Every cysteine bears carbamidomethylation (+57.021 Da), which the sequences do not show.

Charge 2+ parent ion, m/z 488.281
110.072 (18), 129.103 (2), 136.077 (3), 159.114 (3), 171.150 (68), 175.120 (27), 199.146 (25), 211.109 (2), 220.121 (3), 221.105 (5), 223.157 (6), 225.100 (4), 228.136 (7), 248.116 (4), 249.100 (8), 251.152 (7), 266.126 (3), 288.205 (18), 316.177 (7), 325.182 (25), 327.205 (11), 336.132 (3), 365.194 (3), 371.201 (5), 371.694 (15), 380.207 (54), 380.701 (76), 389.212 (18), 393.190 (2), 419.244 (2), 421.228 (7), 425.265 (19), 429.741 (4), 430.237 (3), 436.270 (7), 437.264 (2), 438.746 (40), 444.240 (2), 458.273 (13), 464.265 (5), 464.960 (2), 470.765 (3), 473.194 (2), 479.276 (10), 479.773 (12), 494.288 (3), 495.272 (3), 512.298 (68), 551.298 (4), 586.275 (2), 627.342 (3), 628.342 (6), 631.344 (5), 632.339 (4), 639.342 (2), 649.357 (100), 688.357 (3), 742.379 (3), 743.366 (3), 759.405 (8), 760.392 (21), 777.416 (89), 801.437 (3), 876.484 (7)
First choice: VVQHSHLR
Confidence in the match: 99%
PTMs: none
Chemical formula: C42H70N16O11
Bonds covered: 7 of 7
Source protein: BTB/POZ domain-containing protein KCTD3 (KCTD3, Q9Y597)
Position in protein: 617-624
Order taken from the database: none
Fragment assignments:
649.357  y5
777.416  y6
380.701  y6-NH3(2+)
512.298  y4
171.150  a2
380.207  y6-H2O(2+)
438.746  y7(2+)
175.120  y1
199.146  b2
325.182  y5(2+)
760.392  y6-NH3
425.265  y3
288.205  y2
389.212  y6(2+)
110.072  immonium H
479.773  p-NH3(2+)
327.205  b3
479.276  p-H2O(2+)
759.405  y6-H2O
876.484  y7
316.177  y5-H2O(2+)
228.136  VQ internal
436.270  a4
251.152  HL internal
223.157  HL-CO internal
464.265  b4
631.344  y5-H2O
225.100  HS internal
429.741  y7-H2O(2+)
551.298  b5
430.237  y7-NH3(2+)
801.437  b7
688.357  b6
495.272  y4-NH3
494.288  y4-H2O
266.126  QH internal
365.194  VQH internal

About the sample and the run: Sample organism: Homo sapiens. Fragmented using HCD.